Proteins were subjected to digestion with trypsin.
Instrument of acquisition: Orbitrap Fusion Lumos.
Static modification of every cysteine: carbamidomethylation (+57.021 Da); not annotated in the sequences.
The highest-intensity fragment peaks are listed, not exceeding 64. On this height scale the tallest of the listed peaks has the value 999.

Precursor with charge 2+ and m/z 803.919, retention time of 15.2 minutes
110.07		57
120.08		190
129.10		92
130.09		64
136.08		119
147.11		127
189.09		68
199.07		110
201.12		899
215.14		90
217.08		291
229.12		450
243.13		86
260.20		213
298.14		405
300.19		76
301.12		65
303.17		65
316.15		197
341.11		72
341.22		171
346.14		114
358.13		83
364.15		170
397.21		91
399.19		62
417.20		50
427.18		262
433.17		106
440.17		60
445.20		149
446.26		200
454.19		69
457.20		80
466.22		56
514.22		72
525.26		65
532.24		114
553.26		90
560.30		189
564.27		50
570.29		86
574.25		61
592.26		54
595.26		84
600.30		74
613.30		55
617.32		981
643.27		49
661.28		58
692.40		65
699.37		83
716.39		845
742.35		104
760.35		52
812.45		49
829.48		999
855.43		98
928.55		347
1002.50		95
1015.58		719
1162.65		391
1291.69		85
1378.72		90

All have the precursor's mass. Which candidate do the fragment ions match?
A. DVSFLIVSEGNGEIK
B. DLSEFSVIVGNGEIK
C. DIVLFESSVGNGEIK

Answer B: DLSEFSVIVGNGEIK.

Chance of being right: 99%
Peak labels: 147.11: y1, 260.20: y2, 446.26: y4, 560.30: y5, 617.32: y6, 716.39: y7, 829.48: y8, 928.55: y9, 1015.58: y10, 1162.65: y11, 1291.69: y12, 1378.72: y13, 229.12: b2, 316.15: b3, 445.20: b4, 592.26: b5, 129.10: y1-H2O, 130.09: y1-NH3, 600.30: y6-NH3, 699.37: y7-NH3, 812.45: y8-NH3, 298.14: b3-H2O, 427.18: b4-H2O, 574.25: b5-H2O, 661.28: b6-H2O, 760.35: b7-H2O, 201.12: a2, 417.20: a4, 564.27: a5, 189.09: internal-SE-CO, 199.07: internal-SE-H2O, 215.14: internal-EI-CO, 217.08: internal-SE, 243.13: internal-EI, 300.19: internal-SVI, 301.12: internal-NGE, 346.14: internal-SEF-H2O, 364.15: internal-SEF, 120.08: Imm-F